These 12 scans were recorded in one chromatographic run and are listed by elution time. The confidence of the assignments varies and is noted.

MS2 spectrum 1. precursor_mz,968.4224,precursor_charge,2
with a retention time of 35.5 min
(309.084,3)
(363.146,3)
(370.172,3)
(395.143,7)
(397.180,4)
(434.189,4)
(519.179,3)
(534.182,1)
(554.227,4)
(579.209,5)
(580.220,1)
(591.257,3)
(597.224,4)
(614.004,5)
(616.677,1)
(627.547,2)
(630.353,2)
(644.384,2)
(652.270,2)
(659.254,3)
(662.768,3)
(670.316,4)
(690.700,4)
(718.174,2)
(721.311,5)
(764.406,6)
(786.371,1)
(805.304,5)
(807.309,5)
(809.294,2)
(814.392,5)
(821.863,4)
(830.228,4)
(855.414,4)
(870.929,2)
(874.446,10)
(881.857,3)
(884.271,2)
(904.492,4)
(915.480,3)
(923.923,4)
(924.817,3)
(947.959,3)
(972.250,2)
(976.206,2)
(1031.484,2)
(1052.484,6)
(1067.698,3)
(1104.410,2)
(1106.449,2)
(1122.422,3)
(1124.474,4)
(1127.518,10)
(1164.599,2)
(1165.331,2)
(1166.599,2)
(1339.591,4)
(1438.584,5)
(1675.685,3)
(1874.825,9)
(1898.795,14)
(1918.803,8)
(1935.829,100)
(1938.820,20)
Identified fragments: no assignments
Leading candidate: no reliable match
Observed mass: 1934.830 Da

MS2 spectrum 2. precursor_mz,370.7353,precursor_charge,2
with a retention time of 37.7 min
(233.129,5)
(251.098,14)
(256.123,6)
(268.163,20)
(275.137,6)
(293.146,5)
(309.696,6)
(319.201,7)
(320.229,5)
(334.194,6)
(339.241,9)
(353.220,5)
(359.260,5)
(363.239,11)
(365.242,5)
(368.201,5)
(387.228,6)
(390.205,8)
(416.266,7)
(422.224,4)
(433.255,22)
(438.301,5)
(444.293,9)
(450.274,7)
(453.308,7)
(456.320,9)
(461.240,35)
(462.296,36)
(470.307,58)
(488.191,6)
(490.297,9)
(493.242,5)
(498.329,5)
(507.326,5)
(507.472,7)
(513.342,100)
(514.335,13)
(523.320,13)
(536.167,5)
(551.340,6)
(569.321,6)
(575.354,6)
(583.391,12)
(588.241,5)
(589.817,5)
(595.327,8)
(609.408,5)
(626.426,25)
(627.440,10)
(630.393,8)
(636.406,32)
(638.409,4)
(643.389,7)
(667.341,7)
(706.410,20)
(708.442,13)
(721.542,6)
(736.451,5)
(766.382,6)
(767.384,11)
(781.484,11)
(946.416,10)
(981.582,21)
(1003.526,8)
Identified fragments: y(3) +LVK = 359.260; y(4) +P = 456.320; y(5) +G = 513.342; y(6) +I = 626.426; y(6)-NH3 = 609.408
Leading candidate: NIGPLVK
Confidence: 0.65
Alternative assignments: something else (0.35)
Observed mass: 739.456 Da

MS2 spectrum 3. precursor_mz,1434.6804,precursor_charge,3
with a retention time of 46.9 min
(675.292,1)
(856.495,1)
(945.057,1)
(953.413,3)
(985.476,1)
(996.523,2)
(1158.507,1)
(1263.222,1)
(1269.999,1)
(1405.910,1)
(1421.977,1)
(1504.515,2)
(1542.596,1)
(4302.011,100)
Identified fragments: no assignments
Leading candidate: none found
Observed mass: 4301.019 Da

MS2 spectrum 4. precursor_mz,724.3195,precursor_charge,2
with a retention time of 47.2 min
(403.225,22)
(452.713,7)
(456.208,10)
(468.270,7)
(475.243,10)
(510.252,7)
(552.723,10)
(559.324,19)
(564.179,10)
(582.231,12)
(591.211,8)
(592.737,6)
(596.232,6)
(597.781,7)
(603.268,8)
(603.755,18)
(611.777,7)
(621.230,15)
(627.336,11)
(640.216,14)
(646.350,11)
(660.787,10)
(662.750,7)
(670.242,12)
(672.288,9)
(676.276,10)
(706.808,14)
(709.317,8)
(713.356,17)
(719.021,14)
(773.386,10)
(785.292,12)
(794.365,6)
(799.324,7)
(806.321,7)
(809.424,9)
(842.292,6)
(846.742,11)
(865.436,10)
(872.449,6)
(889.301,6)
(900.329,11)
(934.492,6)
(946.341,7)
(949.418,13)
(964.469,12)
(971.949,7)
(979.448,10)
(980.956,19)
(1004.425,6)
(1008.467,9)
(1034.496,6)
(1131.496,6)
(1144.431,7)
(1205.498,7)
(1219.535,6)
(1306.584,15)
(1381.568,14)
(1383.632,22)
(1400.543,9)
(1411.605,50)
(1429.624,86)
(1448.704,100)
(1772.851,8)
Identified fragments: no assignments
Leading candidate: no peptide assigned
Observed mass: 1446.624 Da

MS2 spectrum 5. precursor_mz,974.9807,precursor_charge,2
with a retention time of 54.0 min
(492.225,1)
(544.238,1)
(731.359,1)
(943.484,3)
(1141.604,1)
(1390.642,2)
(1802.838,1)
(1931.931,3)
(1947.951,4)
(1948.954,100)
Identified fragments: y(4) = 492.225; b(7) = 731.359; b(18) = 1802.838; prec = 1948.954
Leading candidate: VRGDVGM(+15.99)AGVAIDTVEDTK
Confidence: 0.60
Alternative assignments: something else (0.40)
Observed mass: 1947.947 Da

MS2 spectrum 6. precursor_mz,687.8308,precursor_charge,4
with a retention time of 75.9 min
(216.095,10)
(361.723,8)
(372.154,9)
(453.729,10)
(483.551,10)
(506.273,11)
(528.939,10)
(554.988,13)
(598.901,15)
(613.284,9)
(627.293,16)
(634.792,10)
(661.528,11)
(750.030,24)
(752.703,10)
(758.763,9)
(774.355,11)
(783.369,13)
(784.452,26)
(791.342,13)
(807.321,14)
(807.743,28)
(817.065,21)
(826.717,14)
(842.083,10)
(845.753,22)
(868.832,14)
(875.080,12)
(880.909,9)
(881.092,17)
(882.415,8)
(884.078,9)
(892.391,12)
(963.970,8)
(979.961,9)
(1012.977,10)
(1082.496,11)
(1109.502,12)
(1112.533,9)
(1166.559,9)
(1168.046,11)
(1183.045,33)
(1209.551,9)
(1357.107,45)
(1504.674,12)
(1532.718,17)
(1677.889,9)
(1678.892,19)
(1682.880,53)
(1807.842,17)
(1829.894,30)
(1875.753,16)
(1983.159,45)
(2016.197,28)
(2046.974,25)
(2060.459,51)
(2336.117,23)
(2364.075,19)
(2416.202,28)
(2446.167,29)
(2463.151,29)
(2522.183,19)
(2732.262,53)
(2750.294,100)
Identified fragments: no assignments
Leading candidate: unassigned
Observed mass: 2747.294 Da

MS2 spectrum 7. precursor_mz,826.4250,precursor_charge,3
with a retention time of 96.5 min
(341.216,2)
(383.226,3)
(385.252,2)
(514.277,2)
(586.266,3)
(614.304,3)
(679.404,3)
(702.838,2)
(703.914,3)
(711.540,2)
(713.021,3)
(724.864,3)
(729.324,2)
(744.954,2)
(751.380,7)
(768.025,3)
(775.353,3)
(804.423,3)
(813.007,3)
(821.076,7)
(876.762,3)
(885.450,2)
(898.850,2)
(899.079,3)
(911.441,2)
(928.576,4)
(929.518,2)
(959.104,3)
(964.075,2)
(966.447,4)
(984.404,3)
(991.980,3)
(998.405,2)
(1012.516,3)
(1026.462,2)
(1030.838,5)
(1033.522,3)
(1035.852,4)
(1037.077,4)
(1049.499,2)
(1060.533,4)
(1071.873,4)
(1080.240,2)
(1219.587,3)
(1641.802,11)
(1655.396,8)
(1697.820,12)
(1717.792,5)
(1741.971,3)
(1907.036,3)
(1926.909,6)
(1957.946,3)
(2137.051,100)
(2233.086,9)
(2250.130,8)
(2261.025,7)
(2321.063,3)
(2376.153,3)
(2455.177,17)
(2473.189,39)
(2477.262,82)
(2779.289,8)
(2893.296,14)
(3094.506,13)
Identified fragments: no assignments
Leading candidate: no reliable match
Observed mass: 2476.253 Da

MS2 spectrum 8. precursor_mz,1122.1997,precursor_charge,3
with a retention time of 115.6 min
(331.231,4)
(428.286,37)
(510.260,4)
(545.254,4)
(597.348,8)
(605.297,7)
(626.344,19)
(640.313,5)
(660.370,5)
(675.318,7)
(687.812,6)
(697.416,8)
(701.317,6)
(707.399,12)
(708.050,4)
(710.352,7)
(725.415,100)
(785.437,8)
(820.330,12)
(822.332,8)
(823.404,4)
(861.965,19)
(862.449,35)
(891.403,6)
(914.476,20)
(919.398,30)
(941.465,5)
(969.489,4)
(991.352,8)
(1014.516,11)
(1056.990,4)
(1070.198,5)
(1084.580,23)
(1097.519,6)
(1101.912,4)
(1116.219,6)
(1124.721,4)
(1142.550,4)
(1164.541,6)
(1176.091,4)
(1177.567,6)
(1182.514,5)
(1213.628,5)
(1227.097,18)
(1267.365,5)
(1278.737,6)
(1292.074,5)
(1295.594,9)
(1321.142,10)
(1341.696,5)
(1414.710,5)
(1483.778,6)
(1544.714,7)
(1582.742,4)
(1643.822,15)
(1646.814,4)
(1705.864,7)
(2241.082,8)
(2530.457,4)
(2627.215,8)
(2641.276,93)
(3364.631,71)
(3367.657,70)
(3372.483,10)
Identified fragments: no assignments
Leading candidate: no peptide assigned
Observed mass: 3363.577 Da
Part of the spectrum fits: IQDVGLVPM(+15.99)GGVM(+15.99)SGAVPAAAAQEAVEEDIPIAK (3+, m/z 1122.56): y(4) = 428.286; b(7) = 725.415; y(7) = 785.437; y(11) = 1213.628; y(12) = 1341.696; b(17) = 1643.822; y(27) = 2641.276

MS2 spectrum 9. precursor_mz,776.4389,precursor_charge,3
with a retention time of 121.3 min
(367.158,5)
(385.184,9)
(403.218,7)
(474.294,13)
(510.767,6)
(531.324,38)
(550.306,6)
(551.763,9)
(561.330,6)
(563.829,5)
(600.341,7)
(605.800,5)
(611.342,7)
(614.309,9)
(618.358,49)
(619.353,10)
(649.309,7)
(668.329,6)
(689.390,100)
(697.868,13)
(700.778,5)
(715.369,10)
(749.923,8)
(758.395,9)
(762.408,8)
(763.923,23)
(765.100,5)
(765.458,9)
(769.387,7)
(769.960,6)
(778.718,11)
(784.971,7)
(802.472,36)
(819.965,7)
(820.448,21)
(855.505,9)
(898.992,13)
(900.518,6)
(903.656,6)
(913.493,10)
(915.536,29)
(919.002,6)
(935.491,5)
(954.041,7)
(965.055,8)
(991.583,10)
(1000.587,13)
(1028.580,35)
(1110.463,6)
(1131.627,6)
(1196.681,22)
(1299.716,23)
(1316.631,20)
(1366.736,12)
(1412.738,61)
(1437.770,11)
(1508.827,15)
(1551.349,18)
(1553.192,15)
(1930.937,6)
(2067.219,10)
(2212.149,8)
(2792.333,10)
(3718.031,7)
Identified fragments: y(4) = 474.294; y(5) +G = 531.324; y(6) +S = 618.358; y(7) +A = 689.390; y(8) +L = 802.472; y(11) +SEL = 1131.627; y(13) +PA = 1299.716; b(10) = 1028.580; b(12) +PA = 1196.681; b(14) +SE = 1412.738; b(16)(2+) +LL = 819.965; b(18)(2+) +AS = 898.992; y(6)-H2O = 600.341; b(14)-H2O(2+) = 697.868; b(19)-NH3(2+) = 919.002; a(10) = 1000.587
Leading candidate: LSFSGLRAPVPASELLASGVLSR
Confidence: 0.90
Molecular formula: C104H175N29O31 | Calculated monoisotopic mass: 2326.3009 Da | Mass error: -2.6 ppm | Organism: Homo sapiens | Observed mass: 2326.295 Da

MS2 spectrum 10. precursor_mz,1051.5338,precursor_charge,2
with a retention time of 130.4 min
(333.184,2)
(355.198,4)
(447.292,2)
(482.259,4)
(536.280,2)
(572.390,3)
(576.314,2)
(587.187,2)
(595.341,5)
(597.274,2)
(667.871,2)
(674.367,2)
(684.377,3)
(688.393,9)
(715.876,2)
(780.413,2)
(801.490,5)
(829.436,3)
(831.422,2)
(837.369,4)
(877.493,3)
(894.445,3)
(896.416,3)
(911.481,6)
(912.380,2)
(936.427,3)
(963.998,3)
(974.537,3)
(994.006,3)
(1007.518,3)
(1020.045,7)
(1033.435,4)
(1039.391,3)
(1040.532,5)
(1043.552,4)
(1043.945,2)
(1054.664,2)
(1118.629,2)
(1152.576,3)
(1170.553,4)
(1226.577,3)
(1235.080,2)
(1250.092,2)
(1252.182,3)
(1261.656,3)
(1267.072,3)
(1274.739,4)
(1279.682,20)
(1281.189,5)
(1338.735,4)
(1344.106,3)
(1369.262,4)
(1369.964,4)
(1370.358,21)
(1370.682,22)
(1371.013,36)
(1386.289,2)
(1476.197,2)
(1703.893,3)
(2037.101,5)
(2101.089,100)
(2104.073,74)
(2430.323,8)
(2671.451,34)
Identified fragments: no assignments
Leading candidate: unassigned
Observed mass: 2101.053 Da

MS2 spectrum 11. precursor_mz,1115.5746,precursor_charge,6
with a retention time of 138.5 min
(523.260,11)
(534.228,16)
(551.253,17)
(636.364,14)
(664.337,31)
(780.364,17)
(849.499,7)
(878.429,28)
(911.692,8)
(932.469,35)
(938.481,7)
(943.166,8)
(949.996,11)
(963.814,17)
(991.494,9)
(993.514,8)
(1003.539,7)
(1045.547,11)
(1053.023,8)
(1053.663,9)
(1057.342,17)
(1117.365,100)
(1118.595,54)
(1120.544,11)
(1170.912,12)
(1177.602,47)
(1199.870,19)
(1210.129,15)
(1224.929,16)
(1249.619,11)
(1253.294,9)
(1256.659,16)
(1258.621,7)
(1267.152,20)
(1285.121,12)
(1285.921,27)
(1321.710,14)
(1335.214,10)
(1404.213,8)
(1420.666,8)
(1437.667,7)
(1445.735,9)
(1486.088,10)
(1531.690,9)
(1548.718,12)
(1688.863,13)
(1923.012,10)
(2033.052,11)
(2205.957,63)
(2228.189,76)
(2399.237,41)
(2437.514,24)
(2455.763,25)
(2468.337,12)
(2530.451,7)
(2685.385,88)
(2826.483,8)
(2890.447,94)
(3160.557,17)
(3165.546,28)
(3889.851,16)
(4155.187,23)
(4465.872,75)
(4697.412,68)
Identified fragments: no assignments
Leading candidate: no reliable match
Observed mass: 6687.404 Da

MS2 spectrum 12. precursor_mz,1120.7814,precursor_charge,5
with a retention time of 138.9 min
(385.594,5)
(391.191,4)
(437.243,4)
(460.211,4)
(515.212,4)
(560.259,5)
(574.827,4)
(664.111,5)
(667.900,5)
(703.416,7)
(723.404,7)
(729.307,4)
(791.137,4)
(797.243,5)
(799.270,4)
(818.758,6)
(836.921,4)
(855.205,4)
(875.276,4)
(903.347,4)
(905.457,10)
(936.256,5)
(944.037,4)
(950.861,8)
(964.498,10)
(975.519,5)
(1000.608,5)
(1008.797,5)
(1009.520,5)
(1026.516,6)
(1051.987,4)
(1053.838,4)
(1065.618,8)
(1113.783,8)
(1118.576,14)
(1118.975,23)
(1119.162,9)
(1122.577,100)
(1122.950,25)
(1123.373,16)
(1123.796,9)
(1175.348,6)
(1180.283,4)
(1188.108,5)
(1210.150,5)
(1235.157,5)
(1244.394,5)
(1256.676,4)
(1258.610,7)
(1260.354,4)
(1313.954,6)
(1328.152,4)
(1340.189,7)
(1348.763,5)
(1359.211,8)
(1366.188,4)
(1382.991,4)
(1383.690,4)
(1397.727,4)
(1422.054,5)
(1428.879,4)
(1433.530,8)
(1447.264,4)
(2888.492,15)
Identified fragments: no assignments
Leading candidate: unassigned
Observed mass: 5598.871 Da

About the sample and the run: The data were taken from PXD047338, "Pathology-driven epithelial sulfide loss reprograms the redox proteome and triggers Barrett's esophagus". Taxon: Homo sapiens. The sample: material: esophageal biopsy. Proteolysis was carried out with trypsin. Instrument for these spectra: timsTOF Pro 2.